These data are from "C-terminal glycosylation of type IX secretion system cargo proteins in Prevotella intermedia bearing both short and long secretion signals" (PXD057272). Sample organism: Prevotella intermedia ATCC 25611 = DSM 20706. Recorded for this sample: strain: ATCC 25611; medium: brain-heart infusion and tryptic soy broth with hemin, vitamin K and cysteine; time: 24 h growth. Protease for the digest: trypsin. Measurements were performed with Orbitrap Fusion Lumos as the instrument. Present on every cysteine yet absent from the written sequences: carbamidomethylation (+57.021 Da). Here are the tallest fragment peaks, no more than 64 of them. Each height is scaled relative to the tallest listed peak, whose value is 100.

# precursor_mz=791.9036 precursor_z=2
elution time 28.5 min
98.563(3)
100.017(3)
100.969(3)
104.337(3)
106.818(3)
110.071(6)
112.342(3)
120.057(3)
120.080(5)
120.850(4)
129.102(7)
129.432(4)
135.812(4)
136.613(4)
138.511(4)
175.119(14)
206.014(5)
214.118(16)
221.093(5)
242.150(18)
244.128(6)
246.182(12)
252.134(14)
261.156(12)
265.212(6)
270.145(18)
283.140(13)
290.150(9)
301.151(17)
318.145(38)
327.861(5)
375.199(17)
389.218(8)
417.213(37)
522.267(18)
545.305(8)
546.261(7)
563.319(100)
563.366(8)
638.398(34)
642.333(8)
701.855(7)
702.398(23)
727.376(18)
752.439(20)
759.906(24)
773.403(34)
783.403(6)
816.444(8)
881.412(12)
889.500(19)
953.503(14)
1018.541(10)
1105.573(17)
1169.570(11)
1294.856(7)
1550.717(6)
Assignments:
110.071: imm. H
175.119: y1
214.118: b2
283.140: b3-H2O
301.151: b3
638.398: y6-CH4SO
702.398: y6
752.439: y7-CH4SO
759.906: parent-CH4SO++
783.403: parent-NH3++
816.444: y7
881.412: b8
889.500: y8-CH4SO
953.503: y8
1018.541: y9-CH4SO
1105.573: y10-CH4SO
1169.570: y10
Best match: VNSLSEHNPM[Oxidation]LGLR (0.99)
Modifications: oxidation on M10 | Molecular formula: C66H111N21O22S | Calculated mass: 1581.7933 Da | Intensity explained: 35% | Observed mass: 1581.793 Da | Order taken from the database: V1-N2, S5-E6, P9-L13